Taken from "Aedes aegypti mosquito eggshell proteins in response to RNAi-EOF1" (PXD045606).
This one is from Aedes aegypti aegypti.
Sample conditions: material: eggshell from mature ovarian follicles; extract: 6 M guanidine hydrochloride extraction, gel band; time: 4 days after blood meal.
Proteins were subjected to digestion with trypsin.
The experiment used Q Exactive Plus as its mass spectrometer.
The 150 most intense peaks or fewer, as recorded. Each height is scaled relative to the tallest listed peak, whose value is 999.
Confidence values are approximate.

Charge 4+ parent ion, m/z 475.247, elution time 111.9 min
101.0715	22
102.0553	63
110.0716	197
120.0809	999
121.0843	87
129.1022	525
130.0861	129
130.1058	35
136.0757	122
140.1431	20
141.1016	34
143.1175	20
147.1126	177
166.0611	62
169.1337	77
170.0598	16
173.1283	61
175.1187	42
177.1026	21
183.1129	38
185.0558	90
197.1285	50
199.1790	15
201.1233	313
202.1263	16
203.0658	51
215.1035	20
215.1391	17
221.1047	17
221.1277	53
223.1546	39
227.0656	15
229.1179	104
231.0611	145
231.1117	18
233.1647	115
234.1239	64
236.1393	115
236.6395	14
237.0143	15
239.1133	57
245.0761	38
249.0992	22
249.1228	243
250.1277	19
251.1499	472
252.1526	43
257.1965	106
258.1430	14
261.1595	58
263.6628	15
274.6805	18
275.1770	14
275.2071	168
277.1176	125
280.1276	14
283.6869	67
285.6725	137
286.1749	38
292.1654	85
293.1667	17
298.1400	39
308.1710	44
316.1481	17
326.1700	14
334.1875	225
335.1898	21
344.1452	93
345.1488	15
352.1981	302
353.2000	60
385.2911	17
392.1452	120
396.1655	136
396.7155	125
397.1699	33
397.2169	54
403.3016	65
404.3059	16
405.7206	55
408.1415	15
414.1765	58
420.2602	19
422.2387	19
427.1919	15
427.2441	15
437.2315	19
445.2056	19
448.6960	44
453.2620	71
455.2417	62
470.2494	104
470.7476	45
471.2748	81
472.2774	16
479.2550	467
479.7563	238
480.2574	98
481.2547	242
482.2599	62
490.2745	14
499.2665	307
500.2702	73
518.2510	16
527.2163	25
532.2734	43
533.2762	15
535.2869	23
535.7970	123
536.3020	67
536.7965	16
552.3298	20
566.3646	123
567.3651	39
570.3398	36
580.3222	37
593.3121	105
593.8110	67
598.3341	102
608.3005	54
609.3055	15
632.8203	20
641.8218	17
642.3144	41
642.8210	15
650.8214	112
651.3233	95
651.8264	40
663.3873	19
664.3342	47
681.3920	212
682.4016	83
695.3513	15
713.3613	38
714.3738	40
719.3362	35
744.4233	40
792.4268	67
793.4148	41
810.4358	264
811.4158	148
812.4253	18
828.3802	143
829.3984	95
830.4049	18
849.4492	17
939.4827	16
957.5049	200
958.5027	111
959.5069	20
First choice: LHTFVDDLFEDYKKK
ID confidence: confident, 99%
Formula: C89H132N20O26; Theoretical neutral mass: 1896.9622 Da; Measured neutral mass: 1896.959 Da; Order not shown by the fragments: L1-H2
Marked peaks: 120.0809 (imm F), 129.1022 (y1-H2O), 251.1499 (b2), 479.2550 (y7(2+)), 201.1233 (int DL-CO), 499.2665 (b4), 352.1981 (b3), 810.4358 (y6), 249.1228 (int TF), 481.2547 (b4-H2O), 479.7563 (y7(2+) iso1), 334.1875 (b3-H2O), 681.3920 (y5), 957.5049 (y7), 110.0716 (imm H), 147.1126 (y1), 275.2071 (y2), 231.0611 (int DD), 828.3802 (b7), 130.0861 (y1-NH3), 396.7155 (y6-H2O(2+)), 277.1176 (int FE), 566.3646 (y4), 535.7970 (y8(2+)), 136.0757 (imm Y), 392.1452 (int FED), 233.1647 (int LF-CO), 650.8214 (y10(2+)), 958.5027 (y7 iso1), 257.1965 (y2-H2O), 593.3121 (y9(2+)), 229.1179 (int DL), 470.2494 (y7-H2O(2+)), 598.3341 (b5), 480.2574 (y7(2+) iso2), 651.3233 (y10(2+) iso1), 344.1452 (int DDL), 121.0843 (imm F iso1), 292.1654 (int YK), 682.4016 (y5 iso1), 500.2702 (b4 iso1), 536.3020 (y8(2+) iso1), 283.6869 (y4(2+)), 593.8110 (y9(2+) iso1), 792.4268 (y6-H2O), 403.3016 (y3), 102.0553 (imm E), 482.2599 (b4-H2O iso1), 353.2000 (b3 iso1), 261.1595 (int LF), 239.1133 (int HT), 405.7206 (y6(2+)), 397.2169 (y6-H2O(2+) iso1), 221.1277 (int TF-CO), 203.0658 (int DD-CO), 470.7476 (y7-H2O(2+) iso1), 252.1526 (b2 iso1), 793.4148 (y6-NH3), 642.3144 (y10-NH3(2+)), 651.8264 (y10(2+) iso2), 223.1546 (a2), 567.3651 (y4 iso1), 713.3613 (b6), 245.0761 (int ED), 580.3222 (b5-H2O), 570.3398 (a5), 130.1058 (y1-H2O iso1), 535.2869 (int DYKK), 335.1898 (b3-H2O iso1), 215.1035 (int VD), 959.5069 (y7 iso2), 420.2602 (int YKK), 663.3873 (y5-H2O), 250.1277 (int TF iso1), 231.1117 (int TF-H2O), 385.2911 (y3-H2O), 641.8218 (y10-H2O(2+)), 293.1667 (int YK iso1), 221.1047 (int HT-H2O), 404.3059 (y3 iso1), 202.1263 (int DL-CO iso1), 227.0656 (int ED-H2O), 642.8210 (y10-NH3(2+) iso1), 695.3513 (b6-H2O), 408.1415 (int EDY), 345.1488 (int DDL iso1)